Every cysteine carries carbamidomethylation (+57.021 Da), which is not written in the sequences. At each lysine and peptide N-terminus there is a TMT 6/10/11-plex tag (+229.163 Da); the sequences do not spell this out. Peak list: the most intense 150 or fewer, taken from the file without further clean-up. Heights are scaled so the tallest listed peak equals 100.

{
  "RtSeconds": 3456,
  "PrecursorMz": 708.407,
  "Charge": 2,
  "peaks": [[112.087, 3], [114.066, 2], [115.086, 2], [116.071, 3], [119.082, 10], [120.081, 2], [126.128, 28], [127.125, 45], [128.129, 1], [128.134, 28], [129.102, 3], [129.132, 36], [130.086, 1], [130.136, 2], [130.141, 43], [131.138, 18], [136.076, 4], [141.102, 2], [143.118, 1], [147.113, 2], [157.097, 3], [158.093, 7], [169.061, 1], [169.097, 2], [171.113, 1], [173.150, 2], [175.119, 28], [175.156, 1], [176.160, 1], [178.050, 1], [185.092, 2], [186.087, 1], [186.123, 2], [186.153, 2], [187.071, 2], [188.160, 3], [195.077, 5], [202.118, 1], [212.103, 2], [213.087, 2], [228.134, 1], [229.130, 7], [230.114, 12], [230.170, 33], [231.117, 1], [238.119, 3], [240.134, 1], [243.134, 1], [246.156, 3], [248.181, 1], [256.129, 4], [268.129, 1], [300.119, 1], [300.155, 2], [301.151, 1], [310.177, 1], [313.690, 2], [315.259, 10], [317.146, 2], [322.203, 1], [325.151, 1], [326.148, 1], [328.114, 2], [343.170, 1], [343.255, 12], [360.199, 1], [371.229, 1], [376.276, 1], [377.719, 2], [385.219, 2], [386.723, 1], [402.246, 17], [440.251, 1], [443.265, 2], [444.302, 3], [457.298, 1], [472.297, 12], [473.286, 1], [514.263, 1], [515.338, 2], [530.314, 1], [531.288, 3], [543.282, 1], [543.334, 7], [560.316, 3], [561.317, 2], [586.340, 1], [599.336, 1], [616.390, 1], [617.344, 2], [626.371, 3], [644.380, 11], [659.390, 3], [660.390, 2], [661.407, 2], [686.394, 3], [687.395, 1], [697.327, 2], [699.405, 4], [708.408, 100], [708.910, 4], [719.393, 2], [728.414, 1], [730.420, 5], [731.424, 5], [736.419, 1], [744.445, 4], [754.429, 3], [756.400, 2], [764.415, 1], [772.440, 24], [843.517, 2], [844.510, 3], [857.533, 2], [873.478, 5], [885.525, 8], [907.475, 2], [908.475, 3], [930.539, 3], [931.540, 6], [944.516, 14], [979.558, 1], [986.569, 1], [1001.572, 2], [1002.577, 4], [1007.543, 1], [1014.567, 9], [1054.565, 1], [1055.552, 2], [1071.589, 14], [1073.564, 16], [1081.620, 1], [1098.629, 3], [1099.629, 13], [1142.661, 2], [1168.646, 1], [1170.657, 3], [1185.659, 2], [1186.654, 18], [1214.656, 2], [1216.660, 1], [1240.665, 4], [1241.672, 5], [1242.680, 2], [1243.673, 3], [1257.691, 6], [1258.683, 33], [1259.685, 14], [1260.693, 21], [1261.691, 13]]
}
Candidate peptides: {"LEATQLEGVAR": "99%"}
PTMs: only the fixed ones; Chemical formula: C58[13C]4H107N16[15N]O20; Intensity explained: 67%; Bond coverage: 10 of 10; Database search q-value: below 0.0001; Residues the ladder does not order: none
Peak labels:
- 112.087: Imm-R-NH3
- 126.128: reporter ion
- 127.125: reporter ion
- 128.129: reporter ion
- 128.134: reporter ion
- 129.102: int. GV-CO
- 129.132: reporter ion
- 130.136: reporter ion
- 130.141: reporter ion
- 131.138: reporter ion
- 143.118: int. VA-CO
- 157.097: int. GV
- 158.093: y1-NH3
- 169.061: int. EG-H2O
- 171.113: int. VA
- 175.119: y1
- 187.071: int. EG
- 202.118: int. TQ-CO
- 212.103: int. TQ-H2O
- 228.134: int. GVA
- 229.130: y2-NH3
- 230.114: int. TQ
- 230.170: tag ion
- 231.117: int. TQ 13C
- 243.134: int. LE
- 246.156: y2
- 300.155: int. LEG
- 301.151: int. ATQ
- 315.259: a1
- 343.255: b1
- 385.219: y4-NH3
- 386.723: y7(2+)
- 402.246: y4
- 444.302: a2
- 472.297: b2
- 514.263: y5-NH3
- 515.338: a3
- 531.288: y5
- 543.334: b3
- 616.390: a4
- 626.371: b4-H2O
- 644.380: b4
- 699.405: parent-H2O(2+)
- 708.408: parent(2+)
- 708.910: parent(2+) 13C
- 744.445: a5
- 754.429: b5-H2O
- 772.440: b5
- 857.533: a6
- 873.478: y8
- 885.525: b6
- 944.516: y9
- 986.569: a7
- 1014.567: b7
- 1054.565: b8-NH3
- 1055.552: y10-H2O
- 1071.589: b8
- 1073.564: y10
- 1142.661: a9
- 1170.657: b9

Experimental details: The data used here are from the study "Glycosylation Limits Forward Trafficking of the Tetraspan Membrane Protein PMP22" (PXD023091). The biological material was derived from Homo sapiens. Sample details: strain: HEK293; material: cell lysate; treatment: anti-myc co-immunoprecipitation (PMP22 bait); extract: anti-myc immunoprecipitate; method: TMT 6-plex, MudPIT LC-MS/MS. The proteins had been digested by trypsin. Fragmentation was done with HCD.